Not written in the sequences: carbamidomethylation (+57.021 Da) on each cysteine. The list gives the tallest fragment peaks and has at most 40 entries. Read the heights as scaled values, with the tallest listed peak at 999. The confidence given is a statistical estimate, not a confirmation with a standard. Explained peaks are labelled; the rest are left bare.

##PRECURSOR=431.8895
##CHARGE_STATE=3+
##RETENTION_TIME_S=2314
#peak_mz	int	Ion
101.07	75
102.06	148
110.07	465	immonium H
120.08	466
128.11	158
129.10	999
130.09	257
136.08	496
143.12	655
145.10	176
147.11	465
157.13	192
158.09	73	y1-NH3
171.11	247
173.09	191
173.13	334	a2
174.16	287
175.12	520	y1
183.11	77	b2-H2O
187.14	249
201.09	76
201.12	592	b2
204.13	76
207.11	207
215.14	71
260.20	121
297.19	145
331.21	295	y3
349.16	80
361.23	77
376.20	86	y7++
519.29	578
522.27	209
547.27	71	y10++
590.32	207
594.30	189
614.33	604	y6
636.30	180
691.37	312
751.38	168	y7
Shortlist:
1. VTLNDHPADGVR	90%
Calculated mass: 1292.6473 Da | Precursor mass error: -0.5 ppm | Explained intensity: 30% | Backbone bonds with an ion: 5 of 11 | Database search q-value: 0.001 | Stretches of unproven order: V1-T2, L3-D5, P7-D9, G10-V11

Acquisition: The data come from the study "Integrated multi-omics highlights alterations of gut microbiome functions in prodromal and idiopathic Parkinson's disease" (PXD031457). The sample: organism: human gut metagenome; material: feces. Proteolysis was carried out with trypsin. These spectra were measured on Q Exactive HF.